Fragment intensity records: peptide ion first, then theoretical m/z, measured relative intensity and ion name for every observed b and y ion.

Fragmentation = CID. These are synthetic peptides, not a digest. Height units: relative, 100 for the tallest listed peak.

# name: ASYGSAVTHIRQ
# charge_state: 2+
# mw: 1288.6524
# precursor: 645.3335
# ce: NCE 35
303.18; 9.0 <y2> / 379.16; 3.0 <b4> / 412.74; 2.0 <y7++> / 416.26; 10.0 <y3>
456.26; 8.0 <y8++> / 466.19; 3.0 <b5> / 484.77; 16.0 <y9++> / 494.25; 2.0 <b10++>
537.23; 11.0 <b6> / 553.32; 25.0 <y4> / 566.30; 32.0 <y10++> / 572.30; 48.0 <b11++>
609.81; 18.0 <y11++> / 636.30; 100.0 <b7> / 654.37; 37.0 <y5> / 737.35; 2.0 <b8>
753.44; 19.0 <y6> / 824.47; 10.0 <y7> / 874.41; 5.0 <b9> / 911.51; 12.0 <y8>
968.53; 10.0 <y9> / 987.49; 14.0 <b10> / 1131.59; 3.0 <y10> / 1143.59; 2.0 <b11>
$$$$

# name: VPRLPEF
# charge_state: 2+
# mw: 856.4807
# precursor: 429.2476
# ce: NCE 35
166.09; 49.0 <y1> / 197.13; 3.0 <b2> / 282.19; 4.0 <b5++> / 295.13; 2.0 <y2>
346.71; 58.0 <b6++> / 353.23; 4.0 <b3> / 379.71; 100.0 <y6++> / 392.18; 17.0 <y3>
466.31; 26.0 <b4> / 505.27; 4.0 <y4> / 563.37; 4.0 <b5> / 661.37; 13.0 <y5>
692.41; 95.0 <b6> / 758.42; 29.0 <y6>
$$$$

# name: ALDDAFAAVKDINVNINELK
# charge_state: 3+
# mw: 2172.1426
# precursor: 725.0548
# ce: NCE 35
260.20; 3.0 <y2> / 300.16; 3.0 <b3> / 389.24; 1.0 <y3> / 415.18; 5.0 <b4>
472.26; 5.0 <y8++> / 486.22; 11.0 <b5> / 501.77; 2.0 <b10++> / 503.28; 13.0 <y4>
528.81; 2.0 <y9++> / 559.28; 8.0 <b11++> / 586.32; 2.0 <y10++> / 615.82; 5.0 <b12++>
616.37; 15.0 <y5> / 633.29; 14.0 <b6> / 650.37; 22.0 <y11++> / 672.84; 10.0 <b13++>
699.90; 14.0 <y12++> / 704.33; 15.0 <b7> / 730.41; 8.0 <y6> / 735.42; 16.0 <y13++>
770.94; 55.0 <y14++> / 775.36; 7.0 <b8> / 779.40; 7.0 <b15++> / 829.48; 15.0 <y7>
835.94; 16.0 <b16++> / 844.47; 50.0 <y15++> / 874.43; 11.0 <b9> / 879.99; 14.0 <y16++>
892.96; 2.0 <b17++> / 937.50; 13.0 <y17++> / 943.52; 23.0 <y8> / 957.48; 9.0 <b18++>
995.02; 100.0 <y18++> / 1002.53; 2.0 <b10> / 1014.03; 3.0 <b19++> / 1051.56; 2.0 <y19++>
1056.60; 1.0 <y9> / 1117.55; 9.0 <b11> / 1171.63; 2.0 <y10> / 1230.64; 4.0 <b12>
1344.68; 2.0 <b13>
$$$$

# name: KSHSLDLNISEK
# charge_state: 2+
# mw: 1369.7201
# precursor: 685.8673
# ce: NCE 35
216.13; 3.0 <b2> / 276.16; 5.0 <y2> / 353.19; 8.0 <b3> / 363.19; 23.0 <y3>
440.23; 4.0 <b4> / 448.24; 2.0 <b8++> / 476.27; 9.0 <y4> / 504.78; 3.0 <b9++>
548.29; 3.0 <b10++> / 553.31; 10.0 <b5> / 578.30; 100.0 <y10++> / 590.31; 13.0 <y5>
612.81; 55.0 <b11++> / 621.82; 92.0 <y11++> / 668.34; 68.0 <b6> / 703.40; 48.0 <y6>
781.42; 6.0 <b7> / 818.43; 31.0 <y7> / 895.46; 8.0 <b8> / 931.51; 35.0 <y8>
1008.55; 26.0 <b9> / 1018.54; 68.0 <y9> / 1095.58; 9.0 <b10> / 1155.60; 22.0 <y10>
1224.62; 19.0 <b11> / 1242.63; 20.0 <y11>
$$$$